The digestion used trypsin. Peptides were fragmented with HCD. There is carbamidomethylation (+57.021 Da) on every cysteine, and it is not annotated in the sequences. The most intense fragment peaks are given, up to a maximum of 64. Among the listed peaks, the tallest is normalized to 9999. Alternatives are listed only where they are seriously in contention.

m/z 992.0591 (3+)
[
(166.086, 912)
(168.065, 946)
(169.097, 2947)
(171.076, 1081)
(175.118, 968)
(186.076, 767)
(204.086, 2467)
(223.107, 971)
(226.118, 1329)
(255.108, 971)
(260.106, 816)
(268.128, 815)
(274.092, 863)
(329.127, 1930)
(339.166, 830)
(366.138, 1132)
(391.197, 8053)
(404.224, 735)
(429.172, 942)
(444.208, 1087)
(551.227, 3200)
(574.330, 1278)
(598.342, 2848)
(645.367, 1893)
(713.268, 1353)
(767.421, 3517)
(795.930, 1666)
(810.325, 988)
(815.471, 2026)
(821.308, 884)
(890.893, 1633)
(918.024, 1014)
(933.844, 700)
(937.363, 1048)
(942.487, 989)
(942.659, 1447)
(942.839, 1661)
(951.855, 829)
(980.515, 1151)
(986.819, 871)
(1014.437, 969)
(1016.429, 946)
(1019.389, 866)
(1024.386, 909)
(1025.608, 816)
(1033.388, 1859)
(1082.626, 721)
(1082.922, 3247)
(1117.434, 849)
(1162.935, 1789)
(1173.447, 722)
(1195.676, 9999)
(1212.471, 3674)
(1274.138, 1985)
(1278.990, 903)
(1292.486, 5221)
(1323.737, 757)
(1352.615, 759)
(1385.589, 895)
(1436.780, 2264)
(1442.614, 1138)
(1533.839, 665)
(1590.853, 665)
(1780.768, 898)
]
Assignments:
y1 +F 166.086
y2 +G 223.107
y4 +PA 391.197
y5 +C 551.227
y7 +CV 810.325
b10 1173.447
b12++ +HD 713.268
b14++ +SE 821.308
b17++ +SSS 951.855
b18++ +Y 1033.388
b19++ +V 1082.922
b20++ +C 1162.935
b21++ +V 1212.471
b22++ +C 1292.486
b2-NH3 255.108
b18-H2O++ 1024.386
internal PAG 226.118
internal CPA 329.127
Interpretation: DRPCQNGGQCHDSESSSYVCVCPAGF
Match confidence: strong, 90%
Chemical formula: C118H176N38O45S4
Calculated mass: 2973.1535 Da
Error: +0.7 ppm
Share of listed intensity explained: 37%
Precursor neutral mass: 2973.155 Da
Cleavage: one end was not made by the enzyme
Residues the ladder does not order: D1-C10, H11-D12, S13-E14, P23-A24